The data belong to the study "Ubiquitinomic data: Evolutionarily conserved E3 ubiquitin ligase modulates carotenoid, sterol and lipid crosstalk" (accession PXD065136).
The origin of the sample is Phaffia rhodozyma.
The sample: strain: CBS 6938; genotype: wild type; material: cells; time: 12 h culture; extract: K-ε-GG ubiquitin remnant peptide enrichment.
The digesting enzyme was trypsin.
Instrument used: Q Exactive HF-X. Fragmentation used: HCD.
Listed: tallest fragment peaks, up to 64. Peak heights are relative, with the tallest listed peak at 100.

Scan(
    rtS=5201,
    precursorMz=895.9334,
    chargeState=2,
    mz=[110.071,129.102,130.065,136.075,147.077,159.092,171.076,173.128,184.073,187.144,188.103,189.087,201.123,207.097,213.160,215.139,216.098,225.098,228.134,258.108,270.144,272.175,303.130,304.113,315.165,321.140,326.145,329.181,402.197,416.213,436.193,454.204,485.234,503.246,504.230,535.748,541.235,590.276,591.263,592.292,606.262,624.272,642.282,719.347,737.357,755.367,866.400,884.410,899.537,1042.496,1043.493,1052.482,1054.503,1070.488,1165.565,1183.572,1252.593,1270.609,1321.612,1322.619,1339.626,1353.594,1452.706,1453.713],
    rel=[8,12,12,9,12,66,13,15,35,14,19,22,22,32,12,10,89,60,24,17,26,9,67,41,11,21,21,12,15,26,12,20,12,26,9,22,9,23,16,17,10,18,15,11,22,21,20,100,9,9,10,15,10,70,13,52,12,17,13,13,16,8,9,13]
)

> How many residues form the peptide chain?
The peptide has 16 residues.

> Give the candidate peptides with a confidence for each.
SHTQSTLEWLSSLNTS
Probability correct: 0.99

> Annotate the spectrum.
[(207.10, "y(2)"), (321.14, "y(3)"), (225.10, "b(2)"), (326.15, "b(3)"), (454.20, "b(4)"), (541.24, "b(5)"), (642.28, "b(6)"), (755.37, "b(7)"), (884.41, "b(8)"), (1070.49, "b(9)"), (535.75, "b(9)^2"), (1183.57, "b(10)"), (592.29, "b(10)^2"), (1270.61, "b(11)"), (189.09, "y(2)-H2O"), (303.13, "y(3)-H2O"), (304.11, "y(3)-NH3"), (416.21, "y(4)-H2O"), (503.25, "y(5)-H2O"), (504.23, "y(5)-NH3"), (590.28, "y(6)-H2O"), (591.26, "y(6)-NH3"), (436.19, "b(4)-H2O"), (624.27, "b(6)-H2O"), (737.36, "b(7)-H2O"), (866.40, "b(8)-H2O"), (1052.48, "b(9)-H2O"), (1165.57, "b(10)-H2O"), (1252.59, "b(11)-H2O"), (1339.63, "b(12)-H2O"), (1452.71, "b(13)-H2O"), (1042.50, "a(9)"), (173.13, "LS-CO internal"), (187.14, "TL-CO internal"), (188.10, "QS-CO internal"), (201.12, "LS internal"), (215.14, "TL internal"), (216.10, "QS internal"), (228.13, "LN internal"), (315.17, "SLN internal"), (329.18, "LNT internal"), (402.20, "SSLN internal"), (110.07, "imm(H)"), (159.09, "imm(W)"), (1043.49, "a(9)+i"), (1453.71, "b(13)-H2O+i")]

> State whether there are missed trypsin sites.
None.

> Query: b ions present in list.
b2, b3, b4, b5, b6, b7, b8, b9, b10 and b11.